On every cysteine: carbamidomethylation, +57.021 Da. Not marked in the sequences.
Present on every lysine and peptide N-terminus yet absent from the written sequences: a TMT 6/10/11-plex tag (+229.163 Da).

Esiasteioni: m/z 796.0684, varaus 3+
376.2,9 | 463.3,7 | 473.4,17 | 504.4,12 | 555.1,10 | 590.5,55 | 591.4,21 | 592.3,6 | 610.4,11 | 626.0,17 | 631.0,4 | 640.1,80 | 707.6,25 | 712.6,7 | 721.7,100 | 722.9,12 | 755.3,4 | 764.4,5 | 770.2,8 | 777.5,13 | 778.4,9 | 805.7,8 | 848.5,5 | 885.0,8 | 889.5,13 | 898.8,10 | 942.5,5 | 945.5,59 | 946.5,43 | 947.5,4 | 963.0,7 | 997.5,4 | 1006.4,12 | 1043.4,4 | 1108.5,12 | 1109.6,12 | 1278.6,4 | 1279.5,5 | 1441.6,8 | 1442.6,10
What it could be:
- YFSGAHDGDVYPAWSQK: 0.99
Monoisotopic mass: 2385.1795 Da
Intensity explained: 77%
Bond coverage: 8 of 16
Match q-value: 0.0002
From protein: Zinc finger and BTB domain-containing protein 7A (ZBTB7A, O95365)
Position in protein: 355-371
What each peak is:
- y1, 376.2
- y6++, 473.4
- y2 or b7++, 504.4
- y7++, 555.1
- b9++, 590.5
- y3, 591.4
- y3 isotope, 592.3
- b10-H2O++, 631.0
- b10++, 640.1
- b11++, 721.7
- b5, 755.3
- b12++, 770.2
- y4, 777.5
- b13++, 805.7
- y5, 848.5
- b14-H2O++, 889.5
- b14++, 898.8
- y6, 945.5
- y6 isotope, 946.5
- b16++, 1006.4
- y7, 1108.5
- b10, 1278.6
- b11, 1441.6

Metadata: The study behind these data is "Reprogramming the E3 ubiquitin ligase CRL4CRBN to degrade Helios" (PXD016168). The sample was prepared from Homo sapiens. Recorded for this sample: run type: fraction series; strain: Jurkat; material: cells; health: T-cell acute lymphoblastic leukemia cell line; time: 4 hours; tmt channels: vehicle (DMSO) x3, ALV1 1 µM, ALV2 1 µM; fraction: 5. Digested with trypsin. The peptide ions were fragmented by CID; the mass spectrometer was Orbitrap Fusion Lumos. Fragments were measured at unit resolution, so match them within 0.5 m/z.